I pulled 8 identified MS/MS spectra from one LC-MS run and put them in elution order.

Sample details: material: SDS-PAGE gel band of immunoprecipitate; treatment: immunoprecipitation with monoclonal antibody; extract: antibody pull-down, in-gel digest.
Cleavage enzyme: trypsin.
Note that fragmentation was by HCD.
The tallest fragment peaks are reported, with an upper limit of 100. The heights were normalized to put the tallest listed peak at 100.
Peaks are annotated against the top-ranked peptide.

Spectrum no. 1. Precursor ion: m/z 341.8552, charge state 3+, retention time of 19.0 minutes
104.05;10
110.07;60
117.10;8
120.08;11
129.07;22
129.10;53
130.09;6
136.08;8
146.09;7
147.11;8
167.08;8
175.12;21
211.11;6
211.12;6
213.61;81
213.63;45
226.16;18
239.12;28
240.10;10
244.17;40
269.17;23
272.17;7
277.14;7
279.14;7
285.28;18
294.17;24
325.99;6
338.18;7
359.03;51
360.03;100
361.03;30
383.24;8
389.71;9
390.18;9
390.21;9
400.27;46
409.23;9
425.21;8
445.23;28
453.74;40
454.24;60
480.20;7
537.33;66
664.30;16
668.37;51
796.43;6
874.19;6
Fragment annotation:
Imm-M	104.05
Imm-H	110.07
y1-18	129.10
y1-17	130.09
y1	147.11
b2-17	211.11
y2-18	226.16
y2	244.17
y4^2+	269.17
b3-18	338.18
y3-17	383.24
y6-17^2+	390.21
y3	400.27
internal MHR	425.21
y7-17^2+	454.24
y4	537.33
y5	668.37
y6	796.43
Shortlist:
#1 VQQMHRPK, probability 0.95
Elemental formula: C43H74N16O11S; Theoretical neutral mass: 1022.5444 Da; Error: -0.6 ppm; Bond coverage: 6 of 7; Precursor neutral mass: 1022.544 Da

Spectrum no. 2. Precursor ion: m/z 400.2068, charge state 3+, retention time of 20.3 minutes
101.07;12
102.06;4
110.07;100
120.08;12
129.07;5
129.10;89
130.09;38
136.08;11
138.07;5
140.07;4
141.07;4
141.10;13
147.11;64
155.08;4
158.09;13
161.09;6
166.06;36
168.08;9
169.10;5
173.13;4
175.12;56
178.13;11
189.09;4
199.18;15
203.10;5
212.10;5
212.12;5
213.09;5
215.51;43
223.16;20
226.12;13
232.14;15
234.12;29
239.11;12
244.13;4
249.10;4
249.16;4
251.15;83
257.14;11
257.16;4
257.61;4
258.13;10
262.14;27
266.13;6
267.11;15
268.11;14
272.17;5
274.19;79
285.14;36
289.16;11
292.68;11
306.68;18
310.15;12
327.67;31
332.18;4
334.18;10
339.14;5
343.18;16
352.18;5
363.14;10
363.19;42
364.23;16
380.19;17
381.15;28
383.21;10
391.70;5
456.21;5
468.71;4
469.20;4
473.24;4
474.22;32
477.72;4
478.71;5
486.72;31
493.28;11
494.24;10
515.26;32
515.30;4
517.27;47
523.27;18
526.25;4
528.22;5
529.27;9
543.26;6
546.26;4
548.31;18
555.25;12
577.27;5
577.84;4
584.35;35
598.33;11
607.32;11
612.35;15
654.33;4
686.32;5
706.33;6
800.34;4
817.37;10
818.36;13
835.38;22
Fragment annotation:
Imm-Q	101.07
Imm-E	102.06
Imm-H	110.07
y1-18	129.10
y1-17	130.09
y1	147.11
a2	199.18
y2-18	244.13
y2	262.14
internal HEN-18	363.14
y3	363.19
b3	364.23
internal LHE	380.19
internal HEN	381.15
y4-18	473.24
y4-17	474.22
y8-18^2+	477.72
y8^2+	486.72
b4	493.28
internal LHEN	494.24
y9^2+	543.26
b5	607.32
y6	706.33
y7-18	817.37
y7-17	818.36
y7	835.38
Shortlist:
#1 ILHENTQTDK, probability 0.99
Elemental formula: C50H83N15O19; Theoretical neutral mass: 1197.5990 Da; Error: -0.3 ppm; Bond coverage: 8 of 9; Precursor neutral mass: 1197.599 Da

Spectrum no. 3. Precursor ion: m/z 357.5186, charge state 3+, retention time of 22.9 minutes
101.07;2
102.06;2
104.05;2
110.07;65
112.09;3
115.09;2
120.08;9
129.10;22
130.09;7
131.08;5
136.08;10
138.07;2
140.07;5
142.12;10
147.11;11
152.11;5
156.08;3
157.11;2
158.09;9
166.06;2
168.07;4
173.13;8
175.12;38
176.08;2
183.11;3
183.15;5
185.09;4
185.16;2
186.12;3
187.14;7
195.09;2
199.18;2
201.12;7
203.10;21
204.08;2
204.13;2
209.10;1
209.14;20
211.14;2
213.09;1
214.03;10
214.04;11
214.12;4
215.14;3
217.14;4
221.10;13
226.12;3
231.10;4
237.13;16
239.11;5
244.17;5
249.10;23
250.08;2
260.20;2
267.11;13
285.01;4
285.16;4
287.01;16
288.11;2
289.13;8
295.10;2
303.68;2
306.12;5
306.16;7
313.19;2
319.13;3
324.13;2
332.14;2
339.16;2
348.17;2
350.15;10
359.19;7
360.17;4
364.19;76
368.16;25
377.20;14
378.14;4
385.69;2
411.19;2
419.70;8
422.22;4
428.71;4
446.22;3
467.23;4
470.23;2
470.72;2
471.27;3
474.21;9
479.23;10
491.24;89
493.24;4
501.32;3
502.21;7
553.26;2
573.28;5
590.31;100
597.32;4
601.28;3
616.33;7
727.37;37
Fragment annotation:
Imm-E	102.06
Imm-M	104.05
Imm-H	110.07
Imm-R-17	112.09
y1-18	157.11
y1-17	158.09
y1	175.12
internal VN-28	186.12
a2	187.14
internal TE-28	203.10
internal HV-28	209.14
internal TE-18	213.09
internal VN	214.12
b2	215.14
internal TE	231.10
internal HV	237.13
internal EH-28	239.11
internal EH-18	249.10
internal EH	267.11
internal VNA	285.16
y2-17	289.13
y2	306.16
b6-17^2+	339.16
internal TEH-18	350.15
y3-17	360.17
y6^2+	364.19
internal TEH	368.16
y3	377.20
y7-18^2+	419.70
internal HVNA	422.22
y7^2+	428.71
internal TEHV	467.23
y8-18^2+	470.23
y8-17^2+	470.72
y4-17	474.21
y8^2+	479.23
y4	491.24
y5-17	573.28
y5	590.31
y6	727.37
Shortlist:
#1 LTEHVNAMR, probability 0.99
Elemental formula: C44H75N15O14S; Theoretical neutral mass: 1069.5339 Da; Error: +0.1 ppm; Bond coverage: 8 of 8; Precursor neutral mass: 1069.534 Da

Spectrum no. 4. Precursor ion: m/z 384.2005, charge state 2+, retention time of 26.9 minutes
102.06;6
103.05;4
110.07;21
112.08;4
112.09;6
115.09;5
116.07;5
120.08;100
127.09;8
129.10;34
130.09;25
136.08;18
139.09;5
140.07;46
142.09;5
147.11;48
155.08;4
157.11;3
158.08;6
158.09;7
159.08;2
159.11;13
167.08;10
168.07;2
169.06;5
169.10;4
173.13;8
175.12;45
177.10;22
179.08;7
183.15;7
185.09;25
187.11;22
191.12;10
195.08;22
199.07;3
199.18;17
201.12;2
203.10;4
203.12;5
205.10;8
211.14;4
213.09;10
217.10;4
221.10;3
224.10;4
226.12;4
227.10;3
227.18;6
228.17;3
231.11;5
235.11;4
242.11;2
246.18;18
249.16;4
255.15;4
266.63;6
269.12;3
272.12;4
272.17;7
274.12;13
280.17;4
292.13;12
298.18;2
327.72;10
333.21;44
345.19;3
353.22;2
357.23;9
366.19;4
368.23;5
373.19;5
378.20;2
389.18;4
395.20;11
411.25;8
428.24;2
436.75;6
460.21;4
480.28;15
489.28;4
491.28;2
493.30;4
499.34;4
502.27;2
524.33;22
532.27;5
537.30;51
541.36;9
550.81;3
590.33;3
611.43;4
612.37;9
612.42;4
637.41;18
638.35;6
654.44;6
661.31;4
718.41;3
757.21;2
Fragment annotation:
a1	102.06
Imm-F	120.08
y1-18	129.10
y1-17	130.09
y1	147.11
a2	203.10
b2-18	213.09
y2-18	228.17
y2	246.18
internal GFS-18	274.12
internal GFS	292.13
y3	333.21
y4	480.28
y5	537.30
y6	638.35
Shortlist:
#1 ETGFSVK, probability 0.99
Elemental formula: C34H54N8O12; Theoretical neutral mass: 766.3861 Da; Error: +0.4 ppm; Bond coverage: 6 of 6; Precursor neutral mass: 766.386 Da

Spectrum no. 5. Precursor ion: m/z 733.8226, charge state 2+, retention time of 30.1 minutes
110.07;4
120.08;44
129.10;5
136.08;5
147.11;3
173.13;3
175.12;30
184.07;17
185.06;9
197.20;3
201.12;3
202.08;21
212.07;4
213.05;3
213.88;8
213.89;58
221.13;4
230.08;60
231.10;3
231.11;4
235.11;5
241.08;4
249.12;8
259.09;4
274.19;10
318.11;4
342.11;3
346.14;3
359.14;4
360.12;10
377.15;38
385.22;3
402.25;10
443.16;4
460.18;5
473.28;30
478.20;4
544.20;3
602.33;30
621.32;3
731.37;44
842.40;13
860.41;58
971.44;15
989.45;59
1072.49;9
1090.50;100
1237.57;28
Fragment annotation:
Imm-F	120.08
y1	175.12
a2	202.08
b2-18	212.07
b2-17	213.05
internal FT-28	221.13
b2	230.08
internal TE	231.10
internal FT-18	231.11
internal EE-18	241.08
internal FT	249.12
internal EE	259.09
y2	274.19
b3-18	359.14
b3-17	360.12
b3	377.15
y3-17	385.22
y3	402.25
b4-18	460.18
y4	473.28
b4	478.20
y5	602.33
y6	731.37
y7-18	842.40
y7	860.41
y8-18	971.44
y8	989.45
y9-18	1072.49
y9	1090.50
y10	1237.57
Shortlist:
#1 NDFTEEEEAQVR, probability 0.99
Elemental formula: C60H91N17O26; Theoretical neutral mass: 1465.6321 Da; Error: -1.0 ppm; Bond coverage: 10 of 11; Precursor neutral mass: 1465.631 Da

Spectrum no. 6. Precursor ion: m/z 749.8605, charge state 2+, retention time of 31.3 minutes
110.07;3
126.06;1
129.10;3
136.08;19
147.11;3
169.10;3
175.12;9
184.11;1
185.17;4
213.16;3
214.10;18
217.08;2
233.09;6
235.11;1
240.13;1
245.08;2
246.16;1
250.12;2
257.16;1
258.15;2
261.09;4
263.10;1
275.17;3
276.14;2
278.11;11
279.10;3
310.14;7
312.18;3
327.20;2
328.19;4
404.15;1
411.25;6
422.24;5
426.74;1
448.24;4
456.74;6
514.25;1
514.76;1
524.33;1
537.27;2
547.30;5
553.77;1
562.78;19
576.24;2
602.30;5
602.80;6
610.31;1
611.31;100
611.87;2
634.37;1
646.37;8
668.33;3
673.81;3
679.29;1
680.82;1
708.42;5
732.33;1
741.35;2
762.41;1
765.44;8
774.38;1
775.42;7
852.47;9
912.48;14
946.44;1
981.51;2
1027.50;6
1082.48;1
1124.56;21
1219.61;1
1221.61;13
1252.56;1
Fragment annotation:
Imm-H	110.07
Imm-Y	136.08
y1	175.12
y2	246.16
a2	250.12
b2-17	261.09
b2	278.11
internal PPD	310.14
internal EVV	328.19
y4	448.24
y8^2+	456.74
y9^2+	514.25
y9^2+ 13C	514.76
y5	547.30
y10-18^2+	553.77
y10^2+	562.78
internal PPDHE	576.24
y11-18^2+	602.30
y11-18^2+ 13C	602.80
y11^2+	611.31
y6	646.37
y12^2+	668.33
precursor-17^2+	741.35
y7	775.42
y8	912.48
y9	1027.50
y10	1124.56
y11	1221.61
Shortlist:
#1 YNPPDHEVVAMAR, probability 0.99
Elemental formula: C65H99N19O20S; Theoretical neutral mass: 1497.7034 Da; Error: +2.0 ppm; Bond coverage: 11 of 12; Precursor neutral mass: 1497.706 Da

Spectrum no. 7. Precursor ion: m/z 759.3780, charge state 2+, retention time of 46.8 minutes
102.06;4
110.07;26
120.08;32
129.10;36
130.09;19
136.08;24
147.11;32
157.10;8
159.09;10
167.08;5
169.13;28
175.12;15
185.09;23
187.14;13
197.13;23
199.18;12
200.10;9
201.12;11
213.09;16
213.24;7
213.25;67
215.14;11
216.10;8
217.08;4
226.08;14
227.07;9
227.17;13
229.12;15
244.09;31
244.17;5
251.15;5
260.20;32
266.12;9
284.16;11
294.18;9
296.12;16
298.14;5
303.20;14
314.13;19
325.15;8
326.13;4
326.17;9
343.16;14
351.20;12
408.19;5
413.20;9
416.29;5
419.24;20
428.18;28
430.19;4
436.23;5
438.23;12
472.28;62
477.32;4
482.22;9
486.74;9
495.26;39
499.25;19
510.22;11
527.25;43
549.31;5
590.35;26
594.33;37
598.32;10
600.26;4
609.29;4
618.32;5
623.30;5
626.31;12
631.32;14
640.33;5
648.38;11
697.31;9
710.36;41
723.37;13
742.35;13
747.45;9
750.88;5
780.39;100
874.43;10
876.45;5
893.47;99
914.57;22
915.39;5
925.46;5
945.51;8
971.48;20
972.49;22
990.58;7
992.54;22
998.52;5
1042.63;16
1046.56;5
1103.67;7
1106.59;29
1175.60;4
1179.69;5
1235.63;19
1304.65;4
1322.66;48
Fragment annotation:
Imm-E	102.06
y1-18	129.10
y1-17	130.09
y1	147.11
a2	216.10
b2-18	226.08
b2-17	227.07
b2	244.09
y2	260.20
b3-18	325.15
b3-17	326.13
b3	343.16
y4	472.28
b8-18	915.39
y8	945.51
y9	1046.56
y10	1175.60
Shortlist:
#1 QDVETC[Carbamidomethyl]LSIPDIK, probability 0.99
Elemental formula: C64H108N16O24S; Theoretical neutral mass: 1516.7443 Da; Error: -1.9 ppm; Bond coverage: 7 of 12; Precursor neutral mass: 1516.741 Da
Probable second peptide in the scan: LLIHQSLAGGIIGVK, 2+, precursor 759.97. Ions: b2 227.17, y3 303.20, y4 416.29, b4 477.32, y10 914.57, b10 990.58, y11 1042.63, b11 1103.67, y12 1179.69

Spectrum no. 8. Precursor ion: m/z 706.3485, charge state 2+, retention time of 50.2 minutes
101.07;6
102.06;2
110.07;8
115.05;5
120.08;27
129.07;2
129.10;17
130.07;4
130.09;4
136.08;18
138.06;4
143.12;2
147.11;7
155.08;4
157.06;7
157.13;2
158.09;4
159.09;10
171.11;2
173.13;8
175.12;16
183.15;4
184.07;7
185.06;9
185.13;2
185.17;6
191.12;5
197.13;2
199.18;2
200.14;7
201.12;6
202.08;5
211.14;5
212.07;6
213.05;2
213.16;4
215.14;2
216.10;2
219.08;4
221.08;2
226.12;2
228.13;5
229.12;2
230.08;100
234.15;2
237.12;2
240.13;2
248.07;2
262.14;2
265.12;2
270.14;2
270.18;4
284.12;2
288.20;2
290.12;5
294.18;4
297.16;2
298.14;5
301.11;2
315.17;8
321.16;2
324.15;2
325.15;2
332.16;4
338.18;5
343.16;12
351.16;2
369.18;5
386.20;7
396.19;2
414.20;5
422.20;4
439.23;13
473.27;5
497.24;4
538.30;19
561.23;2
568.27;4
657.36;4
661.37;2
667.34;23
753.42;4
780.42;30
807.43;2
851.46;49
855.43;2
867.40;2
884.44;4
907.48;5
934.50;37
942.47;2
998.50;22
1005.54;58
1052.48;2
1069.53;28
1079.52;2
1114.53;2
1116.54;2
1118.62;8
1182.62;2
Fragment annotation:
Imm-E	102.06
Imm-Y	136.08
y1-17	158.09
y1	175.12
a2	202.08
b2-18	212.07
b2-17	213.05
b2	230.08
a3	315.17
y2-17	321.16
b3-18	325.15
y2	338.18
b3	343.16
b7-18	780.42
y8-64	1005.54
y8	1069.53
y9-64	1118.62
y9	1182.62
Shortlist:
#1 NDIVDLKEM[Oxidation]YR, probability 0.99
Elemental formula: C60H98N16O21S; Theoretical neutral mass: 1410.6813 Da; Error: +0.8 ppm; Bond coverage: 4 of 10; Precursor neutral mass: 1410.682 Da